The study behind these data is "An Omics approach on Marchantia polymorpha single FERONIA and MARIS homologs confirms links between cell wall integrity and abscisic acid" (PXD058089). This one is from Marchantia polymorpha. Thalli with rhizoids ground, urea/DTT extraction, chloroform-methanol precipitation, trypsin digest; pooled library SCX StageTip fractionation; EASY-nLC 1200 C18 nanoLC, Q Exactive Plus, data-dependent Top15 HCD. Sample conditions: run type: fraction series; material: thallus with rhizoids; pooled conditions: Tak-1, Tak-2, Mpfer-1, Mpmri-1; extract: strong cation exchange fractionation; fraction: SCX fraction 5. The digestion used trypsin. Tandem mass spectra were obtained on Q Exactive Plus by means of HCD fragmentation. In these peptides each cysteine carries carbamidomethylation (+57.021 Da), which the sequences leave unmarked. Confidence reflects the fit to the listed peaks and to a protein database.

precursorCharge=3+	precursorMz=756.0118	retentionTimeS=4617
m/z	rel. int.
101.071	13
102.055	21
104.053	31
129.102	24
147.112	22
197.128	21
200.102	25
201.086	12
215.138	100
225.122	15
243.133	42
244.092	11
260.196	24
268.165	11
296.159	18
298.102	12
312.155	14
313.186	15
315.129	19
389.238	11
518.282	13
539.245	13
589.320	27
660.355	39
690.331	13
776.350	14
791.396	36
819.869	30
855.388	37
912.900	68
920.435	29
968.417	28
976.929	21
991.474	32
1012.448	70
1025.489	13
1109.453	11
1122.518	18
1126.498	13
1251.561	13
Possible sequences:
1. ELAQDASGDKEMAEMAAEEIK	confident
Modified residues: none
Calculated mass: 2265.0141 Da
Explained intensity: 92%
Cleavages seen: 18 of 20
Observed mass: 2265.014 Da
Order not shown by the fragments: E1-L2, G8-D9
Annotation: 101.071 = imm. Q, 102.055 = a1, 104.053 = imm. M, 129.102 = y1-18, 147.112 = y1, 200.102 = internal-AQ, 201.086 = internal-AE, 215.138 = a2, 225.122 = b2-18, 243.133 = b2, 244.092 = internal-QD, 260.196 = y2, 296.159 = b3-18, 313.186 = internal-LAQ, 315.129 = internal-AQD, 389.238 = y3, 518.282 = y4, 539.245 = b5-18, 589.320 = y5, 660.355 = y6, 690.331 = y12^2, 776.350 = y14^2, 791.396 = y7, 819.869 = y15^2, 855.388 = y16^2, 912.900 = y17^2, 920.435 = y8, 968.417 = y18-17^2, 976.929 = y18^2, 991.474 = y9, 1012.448 = y19^2, 1122.518 = y10, 1126.498 = b11-18, 1251.561 = y11